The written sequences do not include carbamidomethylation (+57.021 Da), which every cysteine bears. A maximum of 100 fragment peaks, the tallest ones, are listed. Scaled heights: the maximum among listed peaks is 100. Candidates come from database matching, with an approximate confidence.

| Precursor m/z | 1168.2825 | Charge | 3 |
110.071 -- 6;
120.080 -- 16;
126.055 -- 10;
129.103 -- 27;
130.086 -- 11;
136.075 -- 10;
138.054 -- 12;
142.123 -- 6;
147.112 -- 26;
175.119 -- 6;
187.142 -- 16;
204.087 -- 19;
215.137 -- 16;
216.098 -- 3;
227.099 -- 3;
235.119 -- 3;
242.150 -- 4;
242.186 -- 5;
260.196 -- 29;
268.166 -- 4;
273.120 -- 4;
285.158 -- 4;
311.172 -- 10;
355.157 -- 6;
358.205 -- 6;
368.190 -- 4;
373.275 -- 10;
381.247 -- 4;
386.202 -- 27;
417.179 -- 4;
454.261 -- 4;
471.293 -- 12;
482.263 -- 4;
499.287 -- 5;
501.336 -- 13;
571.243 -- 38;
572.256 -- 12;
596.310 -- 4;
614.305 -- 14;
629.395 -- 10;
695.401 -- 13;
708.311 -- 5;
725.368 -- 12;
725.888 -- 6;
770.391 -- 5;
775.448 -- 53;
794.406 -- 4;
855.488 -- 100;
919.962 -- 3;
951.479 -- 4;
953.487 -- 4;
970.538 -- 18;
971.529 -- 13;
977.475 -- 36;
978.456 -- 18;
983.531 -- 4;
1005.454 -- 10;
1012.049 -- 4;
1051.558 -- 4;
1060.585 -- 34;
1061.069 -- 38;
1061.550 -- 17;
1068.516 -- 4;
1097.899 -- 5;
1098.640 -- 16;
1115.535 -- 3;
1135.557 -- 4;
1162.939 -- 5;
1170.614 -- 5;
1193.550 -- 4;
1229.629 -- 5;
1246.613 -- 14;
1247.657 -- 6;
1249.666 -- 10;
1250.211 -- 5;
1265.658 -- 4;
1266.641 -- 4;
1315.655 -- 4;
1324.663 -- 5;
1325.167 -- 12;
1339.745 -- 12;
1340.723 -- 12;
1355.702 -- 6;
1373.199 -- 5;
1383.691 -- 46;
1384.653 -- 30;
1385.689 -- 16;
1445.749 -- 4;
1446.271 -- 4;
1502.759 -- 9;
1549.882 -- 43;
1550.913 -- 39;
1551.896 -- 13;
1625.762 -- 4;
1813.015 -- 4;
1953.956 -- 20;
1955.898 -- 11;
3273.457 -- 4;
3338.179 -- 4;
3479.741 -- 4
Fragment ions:
- 855.488: y8
- 775.448: y15++
- 1383.691: b12
- 1549.882: y15
- 977.475: b18++
- 1060.585: y21++
- 260.196: y2
- 386.202: b4
- 129.103: y1-H2O
- 147.112: y1
- 1953.956: b18
- 970.538: y9
- 187.142: y3++
- 215.137: b2
- 120.080: immonium F
- 614.305: b6
- 1246.613: b11
- 501.336: y5
- 1325.167: b25++ iso1
- 471.293: a5
- 1339.745: y13
- 130.086: y1-NH3
- 1005.454: b9
- 311.172: b3-H2O
- 373.275: y3
- 629.395: y6
- 1502.759: y28++
- 358.205: a4
- 355.157: int PEQ
- 110.071: immonium H
- 1373.199: b26++
- 499.287: b5
- 1324.663: b25++
- 1229.629: b11-NH3
- 242.186: y2-H2O
- 596.310: b6-H2O
- 1051.558: y21-H2O++
- 268.166: int PLG
- 242.150: int GLA
- 368.190: b4-H2O
- 983.531: y19++
- 953.487: y9-NH3
- 1012.049: y20++
- 273.120: int TNG
- 1315.655: b25-H2O++
- 482.263: b5-NH3
- 381.247: int PLGL
- 1115.535: b10-H2O
- 216.098: int TN
- 919.962: b17++
- 235.119: int HP
Interpretation: ITNGLDFEDKLHPGGPFDPLGLAKDPEQGALLK
P(correct): 0.99
PTMs: none; Error: +3.2 ppm; Bonds covered: 20 of 32; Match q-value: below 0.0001; Observed mass: 3501.826 Da; Residues whose order the peaks leave open: I1-T2, N3-G4, F7-D9, K10-L11, G15-F17, P19-L20, G21-K24, G29-A30

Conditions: The material is from Arabidopsis thaliana. Conditions of this sample: strain: Col-0; material: seedling nuclei; time: 15-day-old seedlings; medium: MS medium with 1% sucrose; extract: nuclear protein extract. Proteins were subjected to digestion with trypsin. Which instrument? Q Exactive Plus.